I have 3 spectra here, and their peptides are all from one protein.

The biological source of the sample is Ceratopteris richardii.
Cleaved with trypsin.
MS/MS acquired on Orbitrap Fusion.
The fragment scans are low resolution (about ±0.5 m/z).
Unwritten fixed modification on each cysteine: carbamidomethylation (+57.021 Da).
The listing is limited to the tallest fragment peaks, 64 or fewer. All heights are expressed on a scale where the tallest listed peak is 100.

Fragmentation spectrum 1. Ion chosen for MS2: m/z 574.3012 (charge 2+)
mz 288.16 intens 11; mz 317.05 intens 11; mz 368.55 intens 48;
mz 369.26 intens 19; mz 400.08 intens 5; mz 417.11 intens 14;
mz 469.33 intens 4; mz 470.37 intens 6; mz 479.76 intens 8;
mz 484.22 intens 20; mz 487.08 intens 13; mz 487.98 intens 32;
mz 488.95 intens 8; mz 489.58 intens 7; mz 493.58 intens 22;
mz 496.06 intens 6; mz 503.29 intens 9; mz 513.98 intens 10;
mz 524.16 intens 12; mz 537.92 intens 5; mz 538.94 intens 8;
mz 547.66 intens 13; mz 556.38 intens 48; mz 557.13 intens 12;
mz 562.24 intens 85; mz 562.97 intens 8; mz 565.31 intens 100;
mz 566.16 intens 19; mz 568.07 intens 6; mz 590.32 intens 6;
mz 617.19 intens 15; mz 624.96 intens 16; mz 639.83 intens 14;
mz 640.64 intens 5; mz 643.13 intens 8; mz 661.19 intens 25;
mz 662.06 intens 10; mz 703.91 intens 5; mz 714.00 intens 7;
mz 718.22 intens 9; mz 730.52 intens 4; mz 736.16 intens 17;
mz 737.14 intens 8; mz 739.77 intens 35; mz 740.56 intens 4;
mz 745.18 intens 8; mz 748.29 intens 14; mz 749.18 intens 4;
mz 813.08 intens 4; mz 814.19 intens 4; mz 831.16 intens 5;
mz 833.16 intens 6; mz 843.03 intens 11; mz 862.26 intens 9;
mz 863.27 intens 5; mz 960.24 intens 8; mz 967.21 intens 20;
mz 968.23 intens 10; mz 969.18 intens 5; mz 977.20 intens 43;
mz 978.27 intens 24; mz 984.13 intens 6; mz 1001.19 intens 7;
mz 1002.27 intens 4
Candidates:
#1 AVDNSGTSVGIK | confident, 99%
Peak annotations: 317.05 is y3 | 400.08 is b4 | 487.08 is b5 | 503.29 is y5 | 538.94 is y11^2 | 565.31 is prec-H2O^2 | 661.19 is y7 | 662.06 is y7 13C | 748.29 is y8 | 749.18 is y8 13C | 814.19 is b9-NH3 | 831.16 is b9 | 862.26 is y9 | 863.27 is y9 13C | 960.24 is y10-NH3 | 977.20 is y10 | 978.27 is y10 13C | 1001.19 is b11 | 1002.27 is b11 13C

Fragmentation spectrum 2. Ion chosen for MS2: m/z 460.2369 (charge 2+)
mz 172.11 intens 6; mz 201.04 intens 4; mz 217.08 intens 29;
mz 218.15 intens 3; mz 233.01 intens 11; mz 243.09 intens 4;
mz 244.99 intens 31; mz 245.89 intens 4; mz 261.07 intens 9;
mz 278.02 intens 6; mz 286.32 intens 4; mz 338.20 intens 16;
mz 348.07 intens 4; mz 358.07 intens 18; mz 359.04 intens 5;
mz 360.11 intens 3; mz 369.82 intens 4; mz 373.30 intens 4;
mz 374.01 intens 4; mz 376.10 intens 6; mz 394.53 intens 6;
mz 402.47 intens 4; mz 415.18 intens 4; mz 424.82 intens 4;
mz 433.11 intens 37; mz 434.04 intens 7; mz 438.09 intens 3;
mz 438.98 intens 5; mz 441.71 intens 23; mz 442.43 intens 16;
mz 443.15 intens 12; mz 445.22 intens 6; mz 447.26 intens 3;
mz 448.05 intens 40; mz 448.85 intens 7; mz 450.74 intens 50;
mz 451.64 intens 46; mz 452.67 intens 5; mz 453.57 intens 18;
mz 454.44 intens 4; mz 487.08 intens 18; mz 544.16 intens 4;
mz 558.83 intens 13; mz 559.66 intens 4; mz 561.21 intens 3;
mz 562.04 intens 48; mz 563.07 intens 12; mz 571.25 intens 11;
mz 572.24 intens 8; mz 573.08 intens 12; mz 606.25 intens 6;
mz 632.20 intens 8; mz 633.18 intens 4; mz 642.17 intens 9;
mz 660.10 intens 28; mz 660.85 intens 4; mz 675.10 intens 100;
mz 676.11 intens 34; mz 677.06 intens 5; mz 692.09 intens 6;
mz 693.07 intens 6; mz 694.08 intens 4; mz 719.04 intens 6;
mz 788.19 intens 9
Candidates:
#1 MLLEGSNR | probable, 95%
Peak annotations: 217.08 is a2 or y4^2 | 244.99 is b2 | 338.20 is y6^2 | 358.07 is b3 | 376.10 is y3 | 433.11 is y4 | 434.04 is y4 13C | 450.74 is prec-H2O^2 | 487.08 is b4 | 562.04 is y5 | 563.07 is y5 13C | 675.10 is y6 | 676.11 is y6 13C | 788.19 is y7

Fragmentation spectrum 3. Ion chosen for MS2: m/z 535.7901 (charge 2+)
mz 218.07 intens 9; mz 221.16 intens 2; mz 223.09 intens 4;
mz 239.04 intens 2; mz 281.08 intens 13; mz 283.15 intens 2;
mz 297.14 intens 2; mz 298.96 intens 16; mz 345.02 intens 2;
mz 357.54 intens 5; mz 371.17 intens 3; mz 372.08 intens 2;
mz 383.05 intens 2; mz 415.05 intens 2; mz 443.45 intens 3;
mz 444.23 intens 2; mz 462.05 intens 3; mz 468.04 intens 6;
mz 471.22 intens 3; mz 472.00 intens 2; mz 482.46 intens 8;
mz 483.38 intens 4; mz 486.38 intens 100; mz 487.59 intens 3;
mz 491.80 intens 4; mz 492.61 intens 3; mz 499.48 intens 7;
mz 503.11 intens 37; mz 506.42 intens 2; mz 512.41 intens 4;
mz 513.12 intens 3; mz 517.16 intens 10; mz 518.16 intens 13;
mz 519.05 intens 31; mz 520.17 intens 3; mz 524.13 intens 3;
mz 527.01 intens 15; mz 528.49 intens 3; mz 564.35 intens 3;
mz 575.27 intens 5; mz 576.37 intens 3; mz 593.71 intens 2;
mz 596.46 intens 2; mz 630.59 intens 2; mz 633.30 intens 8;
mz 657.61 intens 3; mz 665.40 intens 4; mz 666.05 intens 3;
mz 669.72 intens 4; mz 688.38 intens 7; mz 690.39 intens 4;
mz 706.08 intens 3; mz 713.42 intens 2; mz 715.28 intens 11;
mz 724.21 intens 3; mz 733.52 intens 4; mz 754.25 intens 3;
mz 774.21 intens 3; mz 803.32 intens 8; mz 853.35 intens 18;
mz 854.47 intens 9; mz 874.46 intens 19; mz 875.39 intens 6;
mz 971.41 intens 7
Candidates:
#1 VPADLLEDAK | confident, 99%
Peak annotations: 218.07 is y2 | 383.05 is b4 | 486.38 is y9^2 | 527.01 is prec-H2O^2 | 575.27 is y5 | 688.38 is y6 | 803.32 is y7 | 853.35 is b8 | 854.47 is b8 13C | 874.46 is y8 | 875.39 is y8 13C | 971.41 is y9

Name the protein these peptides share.
Proteasome subunit alpha type (KP509_09G057400, A0A8T2U885).

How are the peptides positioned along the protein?
AVDNSGTSVGIK (30-41), MLLEGSNR (58-65), VPADLLEDAK (227-236).

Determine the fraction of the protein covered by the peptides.
Out of 250 residues, 30; that is 12%.